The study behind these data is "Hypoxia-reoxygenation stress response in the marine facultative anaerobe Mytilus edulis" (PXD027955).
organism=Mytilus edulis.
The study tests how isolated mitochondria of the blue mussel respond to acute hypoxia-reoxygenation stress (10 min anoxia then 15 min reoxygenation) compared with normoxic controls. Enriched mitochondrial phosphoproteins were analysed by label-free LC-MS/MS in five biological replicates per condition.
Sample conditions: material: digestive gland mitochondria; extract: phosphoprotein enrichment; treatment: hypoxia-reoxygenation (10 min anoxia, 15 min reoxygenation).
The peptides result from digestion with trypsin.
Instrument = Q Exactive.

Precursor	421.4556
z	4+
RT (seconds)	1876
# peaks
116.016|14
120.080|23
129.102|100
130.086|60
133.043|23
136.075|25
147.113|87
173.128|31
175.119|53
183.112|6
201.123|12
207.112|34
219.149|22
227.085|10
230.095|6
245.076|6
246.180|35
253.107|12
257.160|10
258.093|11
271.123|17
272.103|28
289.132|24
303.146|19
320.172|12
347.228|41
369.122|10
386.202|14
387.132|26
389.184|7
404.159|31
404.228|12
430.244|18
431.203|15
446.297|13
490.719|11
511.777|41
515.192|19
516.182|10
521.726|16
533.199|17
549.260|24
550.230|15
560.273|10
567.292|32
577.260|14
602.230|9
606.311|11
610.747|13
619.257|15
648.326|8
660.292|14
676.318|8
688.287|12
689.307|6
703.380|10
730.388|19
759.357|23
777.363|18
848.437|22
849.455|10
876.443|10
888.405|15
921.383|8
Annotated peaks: 147.113: y1, 246.180: y2, 347.228: y3, 446.297: y4, 703.380: y6, 430.244: y7(2+), 511.777: y8(2+), 289.132: b2, 404.159: b3, 533.199: b4, 490.719: b7(2+), 619.257: b9(2+), 129.102: y1-H2O, 130.086: y1-NH3, 567.292: y9-NH3(2+), 271.123: b2-H2O, 272.103: b2-NH3, 387.132: b3-NH3, 515.192: b4-H2O, 610.747: b9-NH3(2+), 133.043: a1, 173.128: internal VT-CO, 183.112: internal VT-H2O, 201.123: internal VT, 230.095: internal PC[Carbamidomethyl]-CO, 245.076: internal DE, 258.093: internal PC[Carbamidomethyl], 320.172: internal YR, 136.075: immonium Y
Sequence: C[Carbamidomethyl]KDEQYRPC[Carbamidomethyl]VTVK
Confidence: high, 99%
Also possible: none
Modified residues: carbamidomethylation on C1 and carbamidomethylation on C9
Chemical formula: C70H115N21O23S2
Bonds covered: 10 of 12
Protein match: Integrin alpha second immunoglobulin-like domain-containing protein (MEDL_62711, A0A8S3UYC4)
Residues the ladder does not order: C1-K2, P8-C9